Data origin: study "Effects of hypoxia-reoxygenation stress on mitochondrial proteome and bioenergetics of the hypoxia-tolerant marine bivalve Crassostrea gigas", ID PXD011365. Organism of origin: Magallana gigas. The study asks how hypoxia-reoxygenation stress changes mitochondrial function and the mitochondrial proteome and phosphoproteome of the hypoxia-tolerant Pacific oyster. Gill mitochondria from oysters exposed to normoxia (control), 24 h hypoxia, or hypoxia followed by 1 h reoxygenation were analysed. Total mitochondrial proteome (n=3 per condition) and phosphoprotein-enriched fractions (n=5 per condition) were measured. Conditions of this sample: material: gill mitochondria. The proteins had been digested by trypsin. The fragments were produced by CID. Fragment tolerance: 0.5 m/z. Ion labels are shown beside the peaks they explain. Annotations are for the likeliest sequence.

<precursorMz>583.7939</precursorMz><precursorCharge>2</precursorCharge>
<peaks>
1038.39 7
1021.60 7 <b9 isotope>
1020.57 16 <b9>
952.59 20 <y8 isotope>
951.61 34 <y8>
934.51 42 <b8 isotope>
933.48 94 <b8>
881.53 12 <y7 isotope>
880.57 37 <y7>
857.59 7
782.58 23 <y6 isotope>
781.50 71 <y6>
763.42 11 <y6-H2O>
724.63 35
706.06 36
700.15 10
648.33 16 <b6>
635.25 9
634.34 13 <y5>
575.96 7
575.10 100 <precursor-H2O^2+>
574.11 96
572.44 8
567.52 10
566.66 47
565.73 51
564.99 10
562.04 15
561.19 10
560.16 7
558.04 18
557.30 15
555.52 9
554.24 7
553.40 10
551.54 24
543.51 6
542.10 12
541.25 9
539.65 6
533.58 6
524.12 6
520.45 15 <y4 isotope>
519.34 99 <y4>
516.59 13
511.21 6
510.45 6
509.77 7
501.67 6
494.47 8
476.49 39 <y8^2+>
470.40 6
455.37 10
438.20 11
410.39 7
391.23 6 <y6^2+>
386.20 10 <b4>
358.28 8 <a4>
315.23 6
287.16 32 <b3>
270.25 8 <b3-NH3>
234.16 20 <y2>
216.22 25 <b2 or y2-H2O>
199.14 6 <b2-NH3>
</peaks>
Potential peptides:
1. SQAVFDRESK (0.99)
Intensity explained: 57%
Precursor neutral mass: 1165.573 Da
Order not fixed by the main ion series: S1-Q2, R7-E8